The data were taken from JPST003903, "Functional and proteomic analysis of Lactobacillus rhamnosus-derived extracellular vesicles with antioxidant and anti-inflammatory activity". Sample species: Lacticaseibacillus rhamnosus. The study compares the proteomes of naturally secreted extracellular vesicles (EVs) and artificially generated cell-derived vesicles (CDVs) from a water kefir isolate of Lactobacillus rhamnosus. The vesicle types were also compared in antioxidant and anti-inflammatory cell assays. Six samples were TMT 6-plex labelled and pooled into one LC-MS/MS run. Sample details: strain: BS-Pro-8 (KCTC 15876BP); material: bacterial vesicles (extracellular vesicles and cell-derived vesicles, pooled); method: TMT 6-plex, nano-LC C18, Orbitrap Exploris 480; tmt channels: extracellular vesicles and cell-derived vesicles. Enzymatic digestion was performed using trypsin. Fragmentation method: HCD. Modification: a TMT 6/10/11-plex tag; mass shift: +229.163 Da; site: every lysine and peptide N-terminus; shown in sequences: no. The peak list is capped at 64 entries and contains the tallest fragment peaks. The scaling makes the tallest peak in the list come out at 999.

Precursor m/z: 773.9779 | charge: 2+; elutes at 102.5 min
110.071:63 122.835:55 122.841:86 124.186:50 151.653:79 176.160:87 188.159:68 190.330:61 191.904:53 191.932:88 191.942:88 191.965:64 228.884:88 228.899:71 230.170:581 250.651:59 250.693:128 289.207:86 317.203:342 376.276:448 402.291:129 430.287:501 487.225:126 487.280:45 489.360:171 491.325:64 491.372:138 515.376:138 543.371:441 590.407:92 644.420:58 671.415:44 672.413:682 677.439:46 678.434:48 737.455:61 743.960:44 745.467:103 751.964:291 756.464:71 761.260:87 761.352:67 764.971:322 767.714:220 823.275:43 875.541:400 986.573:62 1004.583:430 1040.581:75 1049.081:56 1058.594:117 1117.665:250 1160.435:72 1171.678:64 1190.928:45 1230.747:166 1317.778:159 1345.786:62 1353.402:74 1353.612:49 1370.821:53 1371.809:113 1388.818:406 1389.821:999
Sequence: SLIETPSTLK
Estimated confidence: near certain
Competing matches: none close
Precursor error: +1.9 ppm
Share of listed intensity explained: 54%
Bond coverage: 8 of 9
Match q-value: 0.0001
Residues whose order the peaks leave open: T5-P6
Matched peaks:
110.071 63 unassigned
122.835 55 unassigned
122.841 86 unassigned
124.186 50 unassigned
151.653 79 unassigned
176.160 87 unassigned
188.159 68 unassigned
190.330 61 unassigned
191.904 53 unassigned
191.932 88 unassigned
191.942 88 unassigned
191.965 64 unassigned
228.884 88 unassigned
228.899 71 unassigned
230.170 581 tag ion
250.651 59 unassigned
250.693 128 unassigned
289.207 86 a1
317.203 342 b1
376.276 448 y1
402.291 129 a2
430.287 501 b2
487.225 126 unassigned
487.280 45 unassigned
489.360 171 y2
491.325 64 unassigned
491.372 138 unassigned
515.376 138 a3
543.371 441 b3
590.407 92 y3
644.420 58 a4
671.415 44 unassigned
672.413 682 b4
677.439 46 y4
678.434 48 unassigned
737.455 61 unassigned
743.960 44 unassigned
745.467 103 unassigned
751.964 291 unassigned
756.464 71 unassigned
761.260 87 unassigned
761.352 67 unassigned
764.971 322 parent-H2O++
767.714 220 unassigned
823.275 43 unassigned
875.541 400 y6
986.573 62 y7-H2O
1004.583 430 y7
1040.581 75 b8-H2O
1049.081 56 unassigned
1058.594 117 b8
1117.665 250 y8
1160.435 72 unassigned
1171.678 64 b9
1190.928 45 unassigned
1230.747 166 y9
1317.778 159 unassigned
1345.786 62 unassigned
1353.402 74 unassigned
1353.612 49 unassigned
1370.821 53 unassigned
1371.809 113 unassigned
1388.818 406 unassigned
1389.821 999 unassigned